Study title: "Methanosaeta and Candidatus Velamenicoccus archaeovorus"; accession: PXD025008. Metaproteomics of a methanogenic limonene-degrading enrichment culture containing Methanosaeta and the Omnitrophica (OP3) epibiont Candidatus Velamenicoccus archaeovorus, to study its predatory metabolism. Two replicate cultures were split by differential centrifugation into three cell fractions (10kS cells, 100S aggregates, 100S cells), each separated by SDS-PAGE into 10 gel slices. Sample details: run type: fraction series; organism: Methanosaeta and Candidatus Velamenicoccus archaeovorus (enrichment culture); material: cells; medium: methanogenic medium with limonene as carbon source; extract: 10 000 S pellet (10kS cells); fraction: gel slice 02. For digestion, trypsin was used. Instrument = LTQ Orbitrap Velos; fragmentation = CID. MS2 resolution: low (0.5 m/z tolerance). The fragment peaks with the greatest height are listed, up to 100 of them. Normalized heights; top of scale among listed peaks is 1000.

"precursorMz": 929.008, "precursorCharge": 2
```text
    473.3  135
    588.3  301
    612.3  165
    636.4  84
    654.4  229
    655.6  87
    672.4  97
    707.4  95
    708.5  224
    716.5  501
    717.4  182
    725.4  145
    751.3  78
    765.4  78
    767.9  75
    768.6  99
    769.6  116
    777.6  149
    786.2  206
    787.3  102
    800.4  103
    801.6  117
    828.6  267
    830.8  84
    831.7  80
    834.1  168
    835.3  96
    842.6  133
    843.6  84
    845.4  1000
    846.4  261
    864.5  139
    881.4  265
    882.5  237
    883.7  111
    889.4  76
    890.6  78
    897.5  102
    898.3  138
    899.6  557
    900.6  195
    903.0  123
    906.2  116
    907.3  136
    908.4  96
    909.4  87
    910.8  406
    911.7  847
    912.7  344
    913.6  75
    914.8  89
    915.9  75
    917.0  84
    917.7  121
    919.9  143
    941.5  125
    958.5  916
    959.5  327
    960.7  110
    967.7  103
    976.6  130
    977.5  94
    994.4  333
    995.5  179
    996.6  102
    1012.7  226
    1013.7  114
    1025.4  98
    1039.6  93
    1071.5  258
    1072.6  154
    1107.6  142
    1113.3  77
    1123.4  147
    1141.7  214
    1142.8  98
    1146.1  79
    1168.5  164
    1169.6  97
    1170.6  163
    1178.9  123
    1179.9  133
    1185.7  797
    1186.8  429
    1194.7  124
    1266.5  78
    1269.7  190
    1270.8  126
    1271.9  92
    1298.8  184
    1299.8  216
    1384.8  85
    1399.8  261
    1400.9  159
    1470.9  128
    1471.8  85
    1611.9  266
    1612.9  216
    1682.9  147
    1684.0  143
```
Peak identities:
ion	m/z
y4	473.3
y5	588.3
y6	716.5
y7	845.4
y8	958.5
y9	1071.5
y10	1185.7
y11	1298.8
y12	1399.8
y13	1470.9
b7	672.4
b9	899.6
b10	1012.7
b11	1141.7
b12	1269.7
b13	1384.8
b15	1611.9
b16	1682.9
y8-NH3	941.5
b7-H2O	654.4
b9-H2O	881.4
b7-H2O+i	655.6
y6+i	717.4
y7+i	846.4
b9+i	900.6
y8+i	959.5
b10+i	1013.7
y9+i	1072.6
b11+i	1142.8
y10+i	1186.8
b12+i	1270.8
y12+i	1400.9
y13+i	1471.8
b15+i	1612.9
b16+i	1684.0
Sequence: TALTATLNILEQDNLAR
Conf.: 99%
Runners-up: -
Modified residues: none; Chemical formula: C79H137N23O28; Bonds covered: 12 of 16; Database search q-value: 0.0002